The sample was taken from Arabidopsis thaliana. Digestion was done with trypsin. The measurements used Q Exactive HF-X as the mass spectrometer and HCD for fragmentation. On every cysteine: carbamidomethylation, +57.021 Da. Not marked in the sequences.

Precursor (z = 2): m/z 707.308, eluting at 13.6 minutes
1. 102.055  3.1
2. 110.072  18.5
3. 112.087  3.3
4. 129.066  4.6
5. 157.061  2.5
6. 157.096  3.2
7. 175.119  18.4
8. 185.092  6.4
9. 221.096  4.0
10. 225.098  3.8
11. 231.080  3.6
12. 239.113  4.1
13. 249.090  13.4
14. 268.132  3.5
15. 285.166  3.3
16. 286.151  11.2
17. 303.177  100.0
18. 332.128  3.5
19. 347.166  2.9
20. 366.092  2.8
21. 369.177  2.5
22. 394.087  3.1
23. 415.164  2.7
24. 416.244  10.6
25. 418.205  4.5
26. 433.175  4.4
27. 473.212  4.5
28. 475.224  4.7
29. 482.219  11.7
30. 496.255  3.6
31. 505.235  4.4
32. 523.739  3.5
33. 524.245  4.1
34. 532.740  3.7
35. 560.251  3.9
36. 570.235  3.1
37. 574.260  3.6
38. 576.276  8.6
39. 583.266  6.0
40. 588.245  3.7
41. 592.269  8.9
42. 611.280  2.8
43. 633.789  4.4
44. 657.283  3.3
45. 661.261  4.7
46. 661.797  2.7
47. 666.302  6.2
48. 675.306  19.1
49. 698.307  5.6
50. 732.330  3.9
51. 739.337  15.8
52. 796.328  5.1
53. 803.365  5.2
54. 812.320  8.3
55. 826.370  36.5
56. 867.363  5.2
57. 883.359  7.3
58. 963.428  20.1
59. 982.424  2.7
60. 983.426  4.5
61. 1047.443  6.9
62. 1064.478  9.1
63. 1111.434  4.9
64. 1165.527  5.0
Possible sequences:
1. M[+15.9949]TTTHSYTGDQR - 0.99
Measured neutral mass: 1412.601 Da; Residues the ladder does not order: none
Assigned peaks:
175.119 → y(1)
303.177 → y(2)
418.205 → y(3)
475.224 → y(4)
576.276 → y(5)
739.337 → y(6)
826.370 → y(7)
963.428 → y(8)
482.219 → y(8)++
1064.478 → y(9)
532.740 → y(9)++
1165.527 → y(10)
583.266 → y(10)++
633.789 → y(11)++
249.090 → b(2)
588.245 → b(5)
1111.434 → b(10)
285.166 → y(2)-H2O
286.151 → y(2)-NH3
473.212 → y(8)-H2O++
1047.443 → y(9)-NH3
523.739 → y(9)-H2O++
574.260 → y(10)-H2O++
185.092 → b(2)-CH4SO
231.080 → b(2)-H2O
332.128 → b(3)-H2O
433.175 → b(4)-H2O
524.245 → b(5)-CH4SO
570.235 → b(5)-H2O
611.280 → b(6)-CH4SO
221.096 → a(2)
560.251 → a(5)
675.306 → prec-CH4SO++
698.307 → prec-H2O++
225.098 → int(HS)
239.113 → int(TH)
110.072 → H immonium
112.087 → R-NH3 immonium